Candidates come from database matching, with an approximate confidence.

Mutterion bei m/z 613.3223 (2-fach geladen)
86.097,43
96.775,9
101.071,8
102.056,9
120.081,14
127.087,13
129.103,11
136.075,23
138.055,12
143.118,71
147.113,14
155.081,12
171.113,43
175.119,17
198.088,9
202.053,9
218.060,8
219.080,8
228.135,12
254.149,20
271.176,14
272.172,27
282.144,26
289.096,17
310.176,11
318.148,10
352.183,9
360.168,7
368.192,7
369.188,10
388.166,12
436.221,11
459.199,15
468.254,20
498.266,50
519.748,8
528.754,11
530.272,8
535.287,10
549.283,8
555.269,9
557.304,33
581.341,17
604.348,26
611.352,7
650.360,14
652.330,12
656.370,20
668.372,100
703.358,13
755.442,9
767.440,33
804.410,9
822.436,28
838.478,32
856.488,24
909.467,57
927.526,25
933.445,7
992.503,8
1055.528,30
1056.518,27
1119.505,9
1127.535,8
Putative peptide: AVGC[Carbamidomethyl]AVGLPEPR
Conf.: very strong
Runners-up: none close
Theoretical neutral mass: 1224.6285 Da
Share of listed intensity explained: 45%
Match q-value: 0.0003
Neutral mass: 1224.630 Da
Residues the ladder does not order: A1-V2, P9-E10
Peak assignments:
  175.119 y1
  272.172 y2
  498.266 y4
  611.352 y5
  668.372 y6
  767.440 y7
  838.478 y8
  1055.528 y10
  171.113 b2
  228.135 b3
  388.166 b4
  459.199 b5
  650.360 y6-18
  143.118 a2
  360.168 a4
  218.060 int(GC[Carbamidomethyl])
  289.096 int(GC[Carbamidomethyl]A)
  86.097 immonium L/I
  102.056 immonium E
Another precursor seems to contribute: VAM[Oxidation]SGLNDLYK, charge 2, m/z 613.81; its peaks: y1 147.113, y2 310.176, b3 318.148, y5 652.330, y7 822.436, y8 909.467, y10 1127.535

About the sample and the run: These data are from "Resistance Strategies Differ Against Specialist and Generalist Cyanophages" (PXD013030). Recorded for this sample: organism: Synechococcus; treatment: cyanophage infection. Digestion was done with trypsin. Spectra were acquired by HCD fragmentation; the instrument was Q Exactive.